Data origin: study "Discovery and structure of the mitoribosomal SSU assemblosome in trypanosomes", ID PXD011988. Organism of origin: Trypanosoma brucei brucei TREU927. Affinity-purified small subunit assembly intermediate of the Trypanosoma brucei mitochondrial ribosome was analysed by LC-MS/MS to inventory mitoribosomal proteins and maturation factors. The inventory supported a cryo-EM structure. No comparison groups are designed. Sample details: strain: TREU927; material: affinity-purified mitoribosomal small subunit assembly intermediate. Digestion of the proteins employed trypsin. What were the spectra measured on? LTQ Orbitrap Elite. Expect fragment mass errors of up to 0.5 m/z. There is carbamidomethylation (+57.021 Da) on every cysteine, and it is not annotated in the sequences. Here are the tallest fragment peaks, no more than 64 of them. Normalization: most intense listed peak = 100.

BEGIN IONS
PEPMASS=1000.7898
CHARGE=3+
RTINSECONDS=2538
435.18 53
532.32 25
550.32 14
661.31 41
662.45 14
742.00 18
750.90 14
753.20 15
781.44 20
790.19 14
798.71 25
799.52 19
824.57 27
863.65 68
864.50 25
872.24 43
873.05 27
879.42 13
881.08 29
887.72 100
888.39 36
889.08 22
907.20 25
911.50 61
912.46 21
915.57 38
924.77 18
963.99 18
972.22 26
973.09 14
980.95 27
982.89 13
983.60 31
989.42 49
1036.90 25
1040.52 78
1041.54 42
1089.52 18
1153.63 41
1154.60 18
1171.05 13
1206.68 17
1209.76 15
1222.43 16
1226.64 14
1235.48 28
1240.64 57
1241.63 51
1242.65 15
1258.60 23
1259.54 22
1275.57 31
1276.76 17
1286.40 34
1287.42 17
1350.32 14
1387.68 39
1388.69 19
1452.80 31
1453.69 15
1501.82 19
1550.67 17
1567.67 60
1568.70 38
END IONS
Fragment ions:
1040.52,y8
863.65,y14++
911.50,y7
1240.64,y10
1241.63,y10 iso1
1041.54,y8 iso1
1153.63,y9
661.31,y5
1387.68,y11
915.57,b17-H2O++
1275.57,b12
881.08,b16++
1235.48,b22++
980.95,b18++
824.57,y6
972.22,b18-H2O++
907.20,y15++
532.32,y4
1258.60,b12-NH3
1259.54,b12-NH3 iso1
912.46,y7 iso1
1388.69,y11 iso1
924.77,b17++
1154.60,y9 iso1
1276.76,b12 iso1
1222.43,y21++
750.90,b14++ or y12++
662.45,y5 iso1
Sequences that fit:
1. QANDERDGTNSSPQLFSIESYETQQR, probability 99%
Mods: none; Calculated mass: 2999.3493 Da; Precursor error: -0.6 ppm; Bonds covered: 11 of 25; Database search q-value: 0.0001; Organism: Trypanosoma brucei